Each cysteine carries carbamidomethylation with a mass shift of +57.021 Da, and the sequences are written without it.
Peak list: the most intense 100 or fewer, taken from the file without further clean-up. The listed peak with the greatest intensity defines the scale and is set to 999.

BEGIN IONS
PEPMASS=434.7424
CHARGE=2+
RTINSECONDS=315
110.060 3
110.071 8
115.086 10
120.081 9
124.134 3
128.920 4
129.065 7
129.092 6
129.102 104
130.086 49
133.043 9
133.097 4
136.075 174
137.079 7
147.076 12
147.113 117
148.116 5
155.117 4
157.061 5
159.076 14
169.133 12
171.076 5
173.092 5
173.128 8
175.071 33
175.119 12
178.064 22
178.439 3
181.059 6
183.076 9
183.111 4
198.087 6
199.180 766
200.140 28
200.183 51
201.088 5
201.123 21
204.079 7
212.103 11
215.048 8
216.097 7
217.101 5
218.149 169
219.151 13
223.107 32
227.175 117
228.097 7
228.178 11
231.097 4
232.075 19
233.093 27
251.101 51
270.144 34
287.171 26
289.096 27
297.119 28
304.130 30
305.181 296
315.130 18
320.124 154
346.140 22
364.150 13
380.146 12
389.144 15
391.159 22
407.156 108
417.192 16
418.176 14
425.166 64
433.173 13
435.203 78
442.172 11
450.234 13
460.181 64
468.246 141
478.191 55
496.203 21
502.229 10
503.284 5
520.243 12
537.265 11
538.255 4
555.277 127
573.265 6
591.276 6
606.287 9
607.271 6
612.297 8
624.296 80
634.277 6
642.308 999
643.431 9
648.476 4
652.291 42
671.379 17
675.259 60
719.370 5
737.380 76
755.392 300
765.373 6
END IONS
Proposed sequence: LLSSYSAK
Posterior probability: 99%
Mods: none
Chemical formula: C39H65N9O13
Mass error: +0.1 ppm
Intensity explained: 77%
Backbone bonds with an ion: 7 of 7
Measured neutral mass: 867.470 Da
Residues whose order the peaks leave open: none
Explained peaks: 147.113 (y1); 218.149 (y2); 305.181 (y3); 468.246 (y4); 555.277 (y5); 642.308 (y6); 755.392 (y7); 227.175 (b2); 129.102 (y1-H2O); 130.086 (y1-NH3); 200.140 (y2-H2O); 201.123 (y2-NH3); 287.171 (y3-H2O); 450.234 (y4-H2O); 537.265 (y5-H2O); 538.255 (y5-NH3); 624.296 (y6-H2O); 737.380 (y7-H2O); 199.180 (a2); 147.076 (int(SS-CO)); 157.061 (int(SS-H2O)); 159.076 (int(SA)); 175.071 (int(SS)); 223.107 (int(SY-CO)); 233.093 (int(SY-H2O)); 251.101 (int(SY)); 425.166 (int(SSYS)); 136.075 (imm(Y)); 137.079 (imm(Y) isotope); 148.116 (y1 isotope); 200.183 (a2 isotope); 219.151 (y2 isotope); 228.178 (b2 isotope)

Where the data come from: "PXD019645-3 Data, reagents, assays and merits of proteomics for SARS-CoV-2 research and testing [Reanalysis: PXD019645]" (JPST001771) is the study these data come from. Cell lysates digested, peptides fractionated into many fractions (possibly stable isotope labelled), analysed by LC-MS/MS on an Orbitrap Fusion Lumos; reanalysed with MaxQuant. Sample details: material: cells. Digestion of the proteins employed trypsin. The spectra were recorded on Orbitrap Fusion Lumos.